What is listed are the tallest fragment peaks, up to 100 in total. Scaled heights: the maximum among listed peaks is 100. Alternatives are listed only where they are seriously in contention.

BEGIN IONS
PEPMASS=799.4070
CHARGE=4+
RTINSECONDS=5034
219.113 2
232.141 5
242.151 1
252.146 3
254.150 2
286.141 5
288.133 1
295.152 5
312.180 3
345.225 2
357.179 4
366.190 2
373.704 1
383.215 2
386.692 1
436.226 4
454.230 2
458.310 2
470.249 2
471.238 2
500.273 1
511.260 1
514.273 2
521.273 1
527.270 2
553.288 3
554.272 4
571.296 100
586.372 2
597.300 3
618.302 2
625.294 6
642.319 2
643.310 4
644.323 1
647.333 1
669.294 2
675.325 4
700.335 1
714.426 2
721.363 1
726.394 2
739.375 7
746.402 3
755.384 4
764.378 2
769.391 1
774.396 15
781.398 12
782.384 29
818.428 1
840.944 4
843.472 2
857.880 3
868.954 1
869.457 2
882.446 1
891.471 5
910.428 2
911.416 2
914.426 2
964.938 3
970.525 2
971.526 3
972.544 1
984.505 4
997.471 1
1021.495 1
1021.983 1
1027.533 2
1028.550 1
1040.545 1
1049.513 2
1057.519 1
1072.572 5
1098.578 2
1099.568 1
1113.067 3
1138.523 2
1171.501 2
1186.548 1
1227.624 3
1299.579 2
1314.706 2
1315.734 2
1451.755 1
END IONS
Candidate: VAYHFGVPVGAEWTGTAHK(+114.03)TQEQQLIGR
Conf.: probable
Calculated mass: 3193.5945 Da; Precursor mass error: +1.4 ppm; Share of listed intensity explained: 27%; Cleavages seen: 21 of 27; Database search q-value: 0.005; Neutral mass: 3193.599 Da
Explained peaks: 232.14 [y2], 345.23 [y3], 458.31 [y4], 586.37 [y5], 714.43 [y6], 843.47 [y7], 971.53 [y8], 1072.57 [y9], 1314.71 [y10], 1451.76 [y11], 726.39 [y11²⁺], 840.94 [y14²⁺], 891.47 [y15²⁺], 984.51 [y16²⁺], 1113.07 [y19²⁺], 471.24 [b4], 618.30 [b5], 675.33 [b6], 774.40 [b7], 436.23 [b8²⁺], 970.53 [b9], 1027.53 [b10], 514.27 [b10²⁺], 1098.58 [b11], 1227.62 [b12], 882.45 [y15-H2O²⁺], 647.33 [a6], 746.40 [a7], 254.15 [int(GVP)], 357.18 [int(VGAE)], 454.23 [int(PVGAE)]

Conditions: The specimen is from Bombyx mori. Recorded for this sample: material: whole animal; time: egg, freshly laid (white); stage: egg. Peptides were produced with trypsin as the protease. Instrument and fragmentation method: Orbitrap Exploris 480, HCD.